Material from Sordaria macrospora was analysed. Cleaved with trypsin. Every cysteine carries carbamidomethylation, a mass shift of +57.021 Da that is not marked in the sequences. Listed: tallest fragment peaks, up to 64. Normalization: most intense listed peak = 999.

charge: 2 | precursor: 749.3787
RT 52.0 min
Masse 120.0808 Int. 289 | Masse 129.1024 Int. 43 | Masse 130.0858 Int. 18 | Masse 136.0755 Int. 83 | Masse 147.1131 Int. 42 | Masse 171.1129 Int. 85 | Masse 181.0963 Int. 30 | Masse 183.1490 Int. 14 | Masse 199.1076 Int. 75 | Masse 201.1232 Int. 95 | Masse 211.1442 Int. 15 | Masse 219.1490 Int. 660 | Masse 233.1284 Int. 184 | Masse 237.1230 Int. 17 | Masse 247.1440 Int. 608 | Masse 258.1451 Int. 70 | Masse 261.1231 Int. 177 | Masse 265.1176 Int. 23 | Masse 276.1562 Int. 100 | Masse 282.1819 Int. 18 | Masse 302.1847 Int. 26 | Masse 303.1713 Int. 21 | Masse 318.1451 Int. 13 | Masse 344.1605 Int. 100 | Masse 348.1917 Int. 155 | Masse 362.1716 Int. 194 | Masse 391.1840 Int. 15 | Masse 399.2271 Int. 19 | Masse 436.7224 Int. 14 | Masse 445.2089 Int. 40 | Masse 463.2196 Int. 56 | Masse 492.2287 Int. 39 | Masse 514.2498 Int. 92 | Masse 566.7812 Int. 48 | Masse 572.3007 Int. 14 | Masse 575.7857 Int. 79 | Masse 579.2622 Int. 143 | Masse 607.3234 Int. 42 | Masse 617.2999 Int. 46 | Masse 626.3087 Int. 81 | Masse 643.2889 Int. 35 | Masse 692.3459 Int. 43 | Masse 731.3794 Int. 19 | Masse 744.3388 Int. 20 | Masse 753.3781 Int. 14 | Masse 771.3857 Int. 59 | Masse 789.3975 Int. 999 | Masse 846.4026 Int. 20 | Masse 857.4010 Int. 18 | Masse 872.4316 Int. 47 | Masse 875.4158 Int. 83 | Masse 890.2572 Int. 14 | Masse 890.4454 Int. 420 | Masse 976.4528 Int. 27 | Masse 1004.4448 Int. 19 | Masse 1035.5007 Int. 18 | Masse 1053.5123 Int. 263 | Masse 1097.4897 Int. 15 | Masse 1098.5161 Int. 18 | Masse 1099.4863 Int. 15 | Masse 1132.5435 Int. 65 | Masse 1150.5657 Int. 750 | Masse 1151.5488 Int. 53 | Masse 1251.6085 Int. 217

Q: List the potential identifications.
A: FVTPYTPLSTDEK, near certain

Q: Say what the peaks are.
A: 147.1131 y1, 276.1562 y2, 391.1840 y3, 492.2287 y4, 579.2622 y5, 692.3459 y6, 789.3975 y7, 890.4454 y8, 1053.5123 y9, 1150.5657 y10, 575.7857 y10^2, 1251.6085 y11, 626.3087 y11^2, 247.1440 b2, 348.1917 b3, 129.1024 y1-H2O, 130.0858 y1-NH3, 258.1451 y2-H2O, 771.3857 y7-H2O, 872.4316 y8-H2O, 436.7224 y8-H2O^2, 1035.5007 y9-H2O, 1132.5435 y10-H2O, 566.7812 y10-H2O^2, 617.2999 y11-H2O^2, 219.1490 a2, 171.1129 int TP-CO, 181.0963 int TP-H2O, 183.1490 int PL-CO, 199.1076 int TP, 201.1232 int VT, 211.1442 int PL, 233.1284 int PY-CO, 237.1230 int YT-CO, 261.1231 int PY, 265.1176 int YT, 344.1605 int TPY-H2O, 362.1716 int TPY, 399.2271 int TPLS, 463.2196 int TPYT, 514.2498 int PLSTD, 643.2889 int PLSTDE, 120.0808 immonium F, 136.0755 immonium Y

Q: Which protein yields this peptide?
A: Curved DNA-binding protein (SMACR_01860, A0A8S8ZYR5), residues 86 to 98.